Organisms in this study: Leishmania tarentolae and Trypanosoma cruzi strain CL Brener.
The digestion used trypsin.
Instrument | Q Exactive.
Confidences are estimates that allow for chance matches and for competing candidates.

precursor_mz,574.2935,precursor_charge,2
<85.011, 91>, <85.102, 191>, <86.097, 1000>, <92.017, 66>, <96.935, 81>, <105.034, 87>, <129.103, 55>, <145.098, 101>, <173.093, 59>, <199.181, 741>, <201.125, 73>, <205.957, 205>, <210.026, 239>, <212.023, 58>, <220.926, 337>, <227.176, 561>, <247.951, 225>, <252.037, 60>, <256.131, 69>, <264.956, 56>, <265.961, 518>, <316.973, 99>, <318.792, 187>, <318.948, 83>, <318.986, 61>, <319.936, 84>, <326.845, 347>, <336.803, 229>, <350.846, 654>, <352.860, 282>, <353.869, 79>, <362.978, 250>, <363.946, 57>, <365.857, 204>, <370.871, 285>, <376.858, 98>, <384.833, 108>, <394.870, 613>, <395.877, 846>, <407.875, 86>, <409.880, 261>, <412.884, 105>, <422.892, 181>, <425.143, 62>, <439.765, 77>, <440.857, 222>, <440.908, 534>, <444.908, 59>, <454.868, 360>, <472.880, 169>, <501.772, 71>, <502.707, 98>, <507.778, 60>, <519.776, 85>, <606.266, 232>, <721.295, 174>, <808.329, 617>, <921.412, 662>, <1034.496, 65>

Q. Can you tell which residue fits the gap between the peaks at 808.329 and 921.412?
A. Gap 113.083: leucine or isoleucine (L/I), residue mass 113.084.

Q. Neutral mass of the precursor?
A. In daltons, 1146.572, from (m/z − 1.00728) × 2.

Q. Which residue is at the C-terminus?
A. Arginine (R).

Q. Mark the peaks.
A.
86.097,Imm-L/I
199.181,a2
227.176,b2
606.266,y5
721.295,y6
808.329,y7
921.412,y8
1034.496,y9

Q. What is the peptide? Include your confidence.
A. ILLSDSSC(+57.02)PR, 99%

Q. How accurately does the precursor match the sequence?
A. Calculated m/z: 574.2924; error: +1.9 ppm.